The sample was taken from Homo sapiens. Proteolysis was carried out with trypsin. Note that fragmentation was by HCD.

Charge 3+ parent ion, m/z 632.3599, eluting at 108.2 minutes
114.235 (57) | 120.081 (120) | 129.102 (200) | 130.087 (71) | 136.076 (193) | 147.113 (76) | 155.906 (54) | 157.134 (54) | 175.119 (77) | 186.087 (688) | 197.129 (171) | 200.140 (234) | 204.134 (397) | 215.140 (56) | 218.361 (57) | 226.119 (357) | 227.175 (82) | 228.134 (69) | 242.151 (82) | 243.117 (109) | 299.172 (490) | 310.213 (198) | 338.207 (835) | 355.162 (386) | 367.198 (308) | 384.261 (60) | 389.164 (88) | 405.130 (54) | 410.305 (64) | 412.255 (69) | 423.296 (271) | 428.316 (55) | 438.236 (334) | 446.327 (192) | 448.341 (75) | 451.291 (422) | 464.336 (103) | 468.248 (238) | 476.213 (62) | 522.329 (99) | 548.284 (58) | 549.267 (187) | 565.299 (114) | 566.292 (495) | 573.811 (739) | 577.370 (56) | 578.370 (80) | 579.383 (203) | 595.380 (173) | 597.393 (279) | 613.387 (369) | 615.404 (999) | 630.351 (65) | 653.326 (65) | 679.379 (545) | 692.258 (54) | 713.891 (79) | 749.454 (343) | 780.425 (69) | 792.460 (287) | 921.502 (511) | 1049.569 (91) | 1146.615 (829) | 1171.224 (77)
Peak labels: [(147.11, "y1 +K"), (204.13, "y2 +G"), (367.20, "y3 +Y"), (438.24, "y4 +A"), (566.29, "y5 +Q"), (679.38, "y6 +L"), (792.46, "y7 +L"), (921.50, "y8 +E"), (1049.57, "y9 +Q"), (1146.62, "y10 +P"), (573.81, "y10^2"), (630.35, "y11^2 +L"), (338.21, "b3 +[Gln->pyro-Glu]-QLL"), (451.29, "b4 +L"), (522.33, "b5 +A"), (749.45, "b7 +NL"), (129.10, "y1-H2O"), (130.09, "y1-NH3"), (549.27, "y5-NH3"), (565.30, "y10-NH3^2"), (713.89, "y13-H2O^2"), (197.13, "a2"), (310.21, "a3"), (423.30, "a4"), (186.09, "int. AN"), (200.14, "int. NL-CO"), (226.12, "int. PQ"), (227.18, "int. LL"), (228.13, "int. NL"), (242.15, "int. LQ"), (299.17, "int. LAN"), (355.16, "int. PQE"), (412.26, "int. LLAN"), (468.25, "int. LPQE"), (136.08, "immonium Y")]
Assignment: [Gln->pyro-Glu]-QLLLANLPQELLQAYGK
Estimated probability: 99%
Modifications: cyclisation to pyroglutamate on the N-terminus
Elemental formula: C88H143N21O25
Monoisotopic mass: 1894.0564 Da
Mass error: +0.8 ppm
Species: Homo sapiens
Order taken from the database: Q1-L3